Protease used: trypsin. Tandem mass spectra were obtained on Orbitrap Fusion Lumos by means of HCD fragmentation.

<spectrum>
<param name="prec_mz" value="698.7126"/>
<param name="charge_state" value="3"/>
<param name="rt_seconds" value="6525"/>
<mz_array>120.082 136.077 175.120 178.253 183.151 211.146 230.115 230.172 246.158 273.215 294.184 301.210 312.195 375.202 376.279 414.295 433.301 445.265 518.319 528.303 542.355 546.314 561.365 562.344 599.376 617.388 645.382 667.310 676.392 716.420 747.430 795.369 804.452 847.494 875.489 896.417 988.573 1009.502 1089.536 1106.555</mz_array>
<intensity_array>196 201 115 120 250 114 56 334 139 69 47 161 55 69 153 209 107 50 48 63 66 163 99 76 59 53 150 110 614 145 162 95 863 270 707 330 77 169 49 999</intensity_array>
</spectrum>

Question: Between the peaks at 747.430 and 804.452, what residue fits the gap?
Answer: The interval measures 57.022 and matches glycine (G), residue mass 57.021.

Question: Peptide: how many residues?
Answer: 17 residues long.

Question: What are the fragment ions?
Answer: y1 = 175.120, y2 = 246.158, y3 = 375.202, y5 = 667.310, y6 = 795.369, y7 = 896.417, y8 = 1009.502, y9 = 1106.555, b1 = 301.210, b2 = 414.295, b3 = 561.365, b4 = 676.392, b5 = 747.430, b6 = 804.452, b7 = 875.489, b8 = 988.573, y9-NH3 = 1089.536, a1 = 273.215, a7 = 847.494, int. IP-CO = 183.151, int. IP = 211.146, int. TQ = 230.115, int. PLT-H2O = 294.184, int. PLT = 312.195, imm(F) = 120.082, imm(Y) = 136.077, tag ion = 230.172

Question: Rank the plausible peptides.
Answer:
1. [+229.1629]-ALFDAGAIPLTQYEEAR [secure]

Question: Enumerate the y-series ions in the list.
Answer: y1, y2, y3, y5, y6, y7, y8 and y9.

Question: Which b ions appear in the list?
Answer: b1, b2, b3, b4, b5, b6, b7 and b8.

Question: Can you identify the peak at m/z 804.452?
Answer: That's b6 at m/z 804.452, in other words the first 6 residues (ALFDAG), charge 1+.